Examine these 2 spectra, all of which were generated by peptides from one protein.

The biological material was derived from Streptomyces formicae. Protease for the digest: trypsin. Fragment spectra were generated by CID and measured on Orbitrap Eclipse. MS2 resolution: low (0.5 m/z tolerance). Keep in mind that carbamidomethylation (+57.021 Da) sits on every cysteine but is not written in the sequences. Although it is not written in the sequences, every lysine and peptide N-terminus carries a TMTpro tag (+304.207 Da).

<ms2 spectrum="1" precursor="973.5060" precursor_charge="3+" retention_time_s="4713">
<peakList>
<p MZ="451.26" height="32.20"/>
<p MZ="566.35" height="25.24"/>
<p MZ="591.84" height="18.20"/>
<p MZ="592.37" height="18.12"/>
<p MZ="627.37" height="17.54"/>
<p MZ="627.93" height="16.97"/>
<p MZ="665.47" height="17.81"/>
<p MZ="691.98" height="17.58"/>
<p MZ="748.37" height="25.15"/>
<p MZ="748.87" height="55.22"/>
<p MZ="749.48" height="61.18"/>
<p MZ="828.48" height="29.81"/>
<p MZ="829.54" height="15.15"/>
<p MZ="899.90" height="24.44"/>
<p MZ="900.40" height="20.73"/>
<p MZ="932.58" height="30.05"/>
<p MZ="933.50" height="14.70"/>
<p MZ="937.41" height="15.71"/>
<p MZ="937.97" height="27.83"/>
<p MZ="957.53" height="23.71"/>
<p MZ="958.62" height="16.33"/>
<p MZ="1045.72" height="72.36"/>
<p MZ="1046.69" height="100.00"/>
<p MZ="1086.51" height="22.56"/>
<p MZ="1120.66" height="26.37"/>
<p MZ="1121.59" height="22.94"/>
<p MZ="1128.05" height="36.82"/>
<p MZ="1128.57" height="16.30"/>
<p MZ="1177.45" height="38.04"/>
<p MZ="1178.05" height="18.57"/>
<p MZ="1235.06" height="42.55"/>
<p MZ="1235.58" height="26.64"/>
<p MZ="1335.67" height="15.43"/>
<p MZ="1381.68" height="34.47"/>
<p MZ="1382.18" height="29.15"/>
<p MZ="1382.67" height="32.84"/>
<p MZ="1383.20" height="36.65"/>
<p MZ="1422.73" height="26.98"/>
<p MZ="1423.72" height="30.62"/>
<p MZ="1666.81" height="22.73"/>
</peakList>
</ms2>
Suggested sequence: QLSDALLHAGADSGSAYEYVDK
Conf.: confident
Annotated peaks: 451.26 = y(1), 566.35 = y(2), 591.84 = b(8)^2+, 627.37 = b(9)^2+, 665.47 = y(3), 748.37 = b(4), 748.87 = b(12)^2+, 828.48 = y(4), 829.54 = y(4) isotope, 899.90 = b(16)^2+, 932.58 = b(6), 933.50 = b(6) isotope, 937.41 = y(15)^2+, 957.53 = y(5), 958.62 = y(5) isotope, 1045.72 = b(7), 1086.51 = y(18)^2+, 1120.66 = y(6), 1121.59 = y(6) isotope, 1177.45 = b(20)^2+, 1178.05 = y(20)-18^2+, 1235.06 = b(21)^2+, 1235.58 = b(9)-18 or y(21)-17^2+, 1335.67 = y(9), 1381.68 = b(11), 1422.73 = y(10)

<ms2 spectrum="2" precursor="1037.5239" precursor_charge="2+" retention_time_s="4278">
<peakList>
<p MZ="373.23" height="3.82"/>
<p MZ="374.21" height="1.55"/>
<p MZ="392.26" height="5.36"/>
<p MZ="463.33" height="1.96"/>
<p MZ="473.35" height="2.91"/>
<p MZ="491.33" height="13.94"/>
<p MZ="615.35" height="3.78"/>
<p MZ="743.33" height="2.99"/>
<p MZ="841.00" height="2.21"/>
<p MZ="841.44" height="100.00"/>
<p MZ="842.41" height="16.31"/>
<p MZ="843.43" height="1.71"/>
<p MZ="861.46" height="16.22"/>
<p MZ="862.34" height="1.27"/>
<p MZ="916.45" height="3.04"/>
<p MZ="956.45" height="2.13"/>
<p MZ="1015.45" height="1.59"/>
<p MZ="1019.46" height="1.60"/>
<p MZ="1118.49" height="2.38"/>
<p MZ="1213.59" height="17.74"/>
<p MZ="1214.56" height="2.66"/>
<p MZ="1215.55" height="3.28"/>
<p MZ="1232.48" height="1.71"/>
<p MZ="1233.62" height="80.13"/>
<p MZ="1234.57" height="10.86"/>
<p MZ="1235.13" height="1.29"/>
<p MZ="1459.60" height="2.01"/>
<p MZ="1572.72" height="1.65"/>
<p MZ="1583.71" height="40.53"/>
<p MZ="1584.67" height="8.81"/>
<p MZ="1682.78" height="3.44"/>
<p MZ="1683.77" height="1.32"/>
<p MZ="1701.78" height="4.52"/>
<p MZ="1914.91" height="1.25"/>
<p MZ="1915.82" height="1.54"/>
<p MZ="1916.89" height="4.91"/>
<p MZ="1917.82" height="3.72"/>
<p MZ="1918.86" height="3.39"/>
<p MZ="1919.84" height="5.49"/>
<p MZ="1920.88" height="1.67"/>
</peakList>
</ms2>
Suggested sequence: SVPGTDWADPELEPTR
Conf.: confident
Annotated peaks: 373.23 = y(3), 392.26 = b(1), 463.33 = a(2), 473.35 = b(2)-18, 491.33 = b(2), 615.35 = y(5), 841.44 = y(7), 842.41 = y(7) isotope, 861.46 = b(6), 862.34 = b(6) isotope, 956.45 = y(8), 1118.49 = b(8), 1213.59 = y(10), 1214.56 = y(10) isotope, 1215.55 = b(9)-18, 1233.62 = b(9), 1234.57 = b(9) isotope, 1459.60 = b(11), 1572.72 = b(12), 1583.71 = y(14), 1584.67 = y(14) isotope, 1682.78 = y(15), 1701.78 = b(13)

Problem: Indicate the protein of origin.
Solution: Peptidase M6-like domain-containing protein (KY5_8028c, A0A291QND1).

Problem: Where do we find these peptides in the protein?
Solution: SVPGTDWADPELEPTR (81-96), QLSDALLHAGADSGSAYEYVDK (518-539).

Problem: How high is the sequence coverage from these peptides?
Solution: Coverage: 38 of 692 residues, 5%.